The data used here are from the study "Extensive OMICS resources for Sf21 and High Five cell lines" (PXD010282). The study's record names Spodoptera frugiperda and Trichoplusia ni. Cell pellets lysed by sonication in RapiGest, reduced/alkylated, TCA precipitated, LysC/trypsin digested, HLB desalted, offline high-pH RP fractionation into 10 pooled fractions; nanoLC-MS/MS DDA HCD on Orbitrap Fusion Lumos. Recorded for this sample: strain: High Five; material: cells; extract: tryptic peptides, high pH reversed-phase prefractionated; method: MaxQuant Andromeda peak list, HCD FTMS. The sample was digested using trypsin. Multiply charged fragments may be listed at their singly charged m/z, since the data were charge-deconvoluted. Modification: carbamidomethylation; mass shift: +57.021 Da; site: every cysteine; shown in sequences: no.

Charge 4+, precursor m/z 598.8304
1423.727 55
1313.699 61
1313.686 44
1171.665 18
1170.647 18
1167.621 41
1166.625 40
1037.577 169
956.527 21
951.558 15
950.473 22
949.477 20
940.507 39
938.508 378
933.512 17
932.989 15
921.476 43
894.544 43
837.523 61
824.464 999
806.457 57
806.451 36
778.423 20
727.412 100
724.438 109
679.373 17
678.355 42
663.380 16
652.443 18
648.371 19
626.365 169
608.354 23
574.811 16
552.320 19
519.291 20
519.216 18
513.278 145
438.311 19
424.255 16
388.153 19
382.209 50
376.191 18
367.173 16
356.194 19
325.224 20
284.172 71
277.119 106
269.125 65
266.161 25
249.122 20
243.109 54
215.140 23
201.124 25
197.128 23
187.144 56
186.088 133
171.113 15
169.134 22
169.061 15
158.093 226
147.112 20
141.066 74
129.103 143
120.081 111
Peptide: NATIKPVINQFEVNPTLTQHK
Match probability: 99%
Elemental formula: C107H174N30O32
Theoretical neutral mass: 2391.2910 Da
Organism: Trichoplusia ni
Neutral mass: 2391.292 Da
Ions assigned: 147.112 = y1 +K, 284.172 = y2 +H, 513.278 = y4 +TQ, 626.365 = y5 +L, 727.412 = y6 +T, 824.464 = y7 +P, 938.508 = y8 +N, 1037.577 = y9 +V, 519.291 = y9²⁺, 1166.625 = y10 +E, 1313.686 = y11 +F, 932.989 = y16²⁺, 186.088 = b2 +NA, 724.438 = b7, 837.523 = b8 +I, 951.558 = b9 +N, 940.507 = b17²⁺, 129.103 = y1-H2O, 266.161 = y2-H2O, 608.354 = y5-H2O, 806.451 = y7-H2O, 921.476 = y8-NH3, 574.811 = y10-H2O²⁺, 1423.727 = y12-H2O, 169.061 = b2-NH3, 269.125 = b3-H2O, 382.209 = b4-H2O, 158.093 = a2, 169.134 = PV-CO internal, 187.144 = TI-CO internal, 197.128 = PV internal, 215.140 = TI internal, 243.109 = NQ internal, 249.122 = FE-CO internal, 277.119 = FE internal, 325.224 = KPV internal, 356.194 = INQ internal, 367.173 = TQH internal, 424.255 = PVIN internal, 438.311 = IKPV internal, 678.355 = PTLTQH internal, 120.081 = imm(F), 1167.621 = y10 13C